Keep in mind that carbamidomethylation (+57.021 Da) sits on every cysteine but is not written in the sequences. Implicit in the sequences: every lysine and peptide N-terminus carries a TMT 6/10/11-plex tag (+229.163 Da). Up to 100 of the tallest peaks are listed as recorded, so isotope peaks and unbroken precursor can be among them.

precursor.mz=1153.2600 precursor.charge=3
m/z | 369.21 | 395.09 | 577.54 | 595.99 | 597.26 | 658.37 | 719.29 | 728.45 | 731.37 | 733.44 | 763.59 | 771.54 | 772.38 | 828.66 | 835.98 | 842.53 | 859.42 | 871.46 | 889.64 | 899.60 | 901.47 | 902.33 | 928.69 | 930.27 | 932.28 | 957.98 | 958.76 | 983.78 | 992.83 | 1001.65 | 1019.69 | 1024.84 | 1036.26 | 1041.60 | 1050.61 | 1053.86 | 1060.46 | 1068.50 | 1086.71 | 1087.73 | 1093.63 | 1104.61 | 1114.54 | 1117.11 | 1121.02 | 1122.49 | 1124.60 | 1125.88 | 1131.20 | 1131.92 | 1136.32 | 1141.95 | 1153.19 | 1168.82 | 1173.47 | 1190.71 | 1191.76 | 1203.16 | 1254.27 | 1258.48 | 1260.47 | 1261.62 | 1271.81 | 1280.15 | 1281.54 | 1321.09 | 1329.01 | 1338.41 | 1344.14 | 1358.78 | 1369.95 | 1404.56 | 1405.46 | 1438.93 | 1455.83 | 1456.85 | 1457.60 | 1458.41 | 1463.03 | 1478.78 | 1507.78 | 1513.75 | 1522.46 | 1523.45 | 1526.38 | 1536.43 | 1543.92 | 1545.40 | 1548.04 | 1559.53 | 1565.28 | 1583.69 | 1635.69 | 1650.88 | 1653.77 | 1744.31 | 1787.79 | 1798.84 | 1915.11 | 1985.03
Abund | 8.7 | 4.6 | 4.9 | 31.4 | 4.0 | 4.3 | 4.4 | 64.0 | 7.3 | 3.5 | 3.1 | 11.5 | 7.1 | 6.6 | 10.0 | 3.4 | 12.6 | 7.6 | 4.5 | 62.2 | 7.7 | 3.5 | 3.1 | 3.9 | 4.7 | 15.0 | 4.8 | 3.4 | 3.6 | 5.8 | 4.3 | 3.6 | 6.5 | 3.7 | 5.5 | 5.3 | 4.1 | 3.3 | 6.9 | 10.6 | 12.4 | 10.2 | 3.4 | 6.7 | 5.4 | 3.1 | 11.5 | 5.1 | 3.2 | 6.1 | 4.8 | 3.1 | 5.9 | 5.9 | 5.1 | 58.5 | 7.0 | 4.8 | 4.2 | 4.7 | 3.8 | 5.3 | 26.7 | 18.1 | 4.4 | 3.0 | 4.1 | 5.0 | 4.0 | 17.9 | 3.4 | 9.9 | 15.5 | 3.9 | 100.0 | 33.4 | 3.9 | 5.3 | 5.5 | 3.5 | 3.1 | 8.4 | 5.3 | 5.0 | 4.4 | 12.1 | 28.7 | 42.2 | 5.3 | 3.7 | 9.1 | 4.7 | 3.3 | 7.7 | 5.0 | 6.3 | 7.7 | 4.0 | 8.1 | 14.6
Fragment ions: 369.21: y3 +PPR; 731.37: y6 +NTF; 859.42: y7 +Q; 1093.63: y9 +PH; 1190.71: y10 +P; 595.99: y10^2; 1358.78: y12 +PA; 1455.83: y13 +P; 728.45: y13^2; 835.98: y15^2 +SQ; 1915.11: y17 +PF; 957.98: y17^2; 1001.65: y18^2 +S; 1203.16: y22^2; 1280.15: y24^2 +PG; 1344.14: y26^2 +GA; 1565.28: y31^2; 658.37: b5; 771.54: b6 +L; 828.66: b7 +G; 899.60: b8 +A; 1124.60: b11 +PGA; 1271.81: b12 +F; 1543.92: b15 +GQS; 1050.61: b20^2; 1545.40: b29^2; 842.53: y7-NH3; 1041.60: b20-H2O^2; 1536.43: b29-H2O^2; 1985.03: b19-H2O or y18-NH3; 772.38: b6 13C; 1191.76: y10 13C
Likeliest peptide: VGGTNLGAPGAFGQSPFSQPPAPPHQNTFPPR [very high]
Formula: C154[13C]4H234N43[15N]O44; Share of listed intensity explained: 63%; Bonds covered: 18 of 31; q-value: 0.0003; From protein: Far upstream element-binding protein 3 (FUBP3, Q96I24); Measured neutral mass: 3456.758 Da; Order not fixed by the main ion series: G2-N5, P9-G10, G13-Q14, P16-F17, S18-Q19, P21-A22, P24-H25, N27-F29, P30-R32

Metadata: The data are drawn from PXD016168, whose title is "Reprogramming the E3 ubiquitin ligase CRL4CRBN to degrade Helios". The sample originates from Homo sapiens. Protease: trypsin. Recorded with CID fragmentation (instrument: Orbitrap Fusion Lumos). Expect fragment mass errors of up to 0.5 m/z.